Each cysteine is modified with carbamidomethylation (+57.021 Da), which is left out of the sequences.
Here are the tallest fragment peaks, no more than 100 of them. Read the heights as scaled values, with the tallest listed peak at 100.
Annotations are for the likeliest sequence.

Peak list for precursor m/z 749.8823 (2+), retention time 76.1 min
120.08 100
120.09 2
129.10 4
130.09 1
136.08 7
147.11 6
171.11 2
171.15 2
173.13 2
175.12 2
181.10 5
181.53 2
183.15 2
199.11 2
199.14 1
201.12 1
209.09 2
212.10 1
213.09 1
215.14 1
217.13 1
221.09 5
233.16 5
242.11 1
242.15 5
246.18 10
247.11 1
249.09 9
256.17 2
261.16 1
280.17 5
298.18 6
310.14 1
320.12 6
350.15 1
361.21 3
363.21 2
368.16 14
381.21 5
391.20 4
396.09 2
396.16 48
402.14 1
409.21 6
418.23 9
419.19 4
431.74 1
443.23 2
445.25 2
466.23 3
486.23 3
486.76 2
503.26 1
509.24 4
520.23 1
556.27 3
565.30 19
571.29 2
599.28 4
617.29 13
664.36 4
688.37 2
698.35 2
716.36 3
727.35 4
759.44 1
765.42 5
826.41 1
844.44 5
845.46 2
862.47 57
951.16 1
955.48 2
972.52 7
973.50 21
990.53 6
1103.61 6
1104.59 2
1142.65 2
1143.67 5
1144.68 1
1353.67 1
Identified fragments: 147.11 (y1 +K), 246.18 (y2 +V), 361.21 (y3 +D), 418.23 (y4 +G), 565.30 (y5 +F), 664.36 (y6 +V), 765.42 (y7 +T), 862.47 (y8 +P), 431.74 (y8++), 990.53 (y9 +Q), 1103.61 (y10 +I), 249.09 (b2 +(fo)-GY), 396.16 (b3 +F), 509.24 (b4 +I), 129.10 (y1-H2O), 130.09 (y1-NH3), 972.52 (y9-H2O), 973.50 (y9-NH3), 486.76 (y9-H2O++), 221.09 (a2), 368.16 (a3), 171.11 (internal-PT-CO), 173.13 (internal-TV-CO), 181.10 (internal-PT-H2O), 199.11 (internal-PT), 201.12 (internal-TV), 233.16 (internal-FI-CO), 242.15 (internal-IQ), 261.16 (internal-FI), 280.17 (internal-PTV-H2O), 298.18 (internal-PTV), 320.12 (internal-FGD), 419.19 (internal-VFGD), 445.25 (internal-PTVF), 617.29 (internal-PTVFGD), 120.08 (imm F), 136.08 (imm Y)
Top hit: (fo)-GYFIQPTVFGDVK
Confidence in the match: probable
Mods: formylation on the N-terminus
Formula: C72H103N15O20
Theoretical neutral mass: 1497.7504 Da
Precursor error: -0.2 ppm
Explained intensity: 81%
Bond coverage: 11 of 12
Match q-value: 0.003
From protein: Aldehyde dehydrogenase, mitochondrial (Aldh2, P47738)
Precursor neutral mass: 1497.750 Da
Residues whose order the peaks leave open: G1-Y2

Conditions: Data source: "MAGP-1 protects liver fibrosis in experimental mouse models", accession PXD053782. The sample material stems from Mus musculus. Sample conditions: material: liver extracellular matrix scaffold; genotype: wild type (Mfap2+/+ littermate); treatment: carbon tetrachloride (CCl4) injection; time: 8 weeks of CCl4; extract: decellularized insoluble matrix, in-solution digest. Enzyme: trypsin. Setup: LTQ Orbitrap Elite, HCD.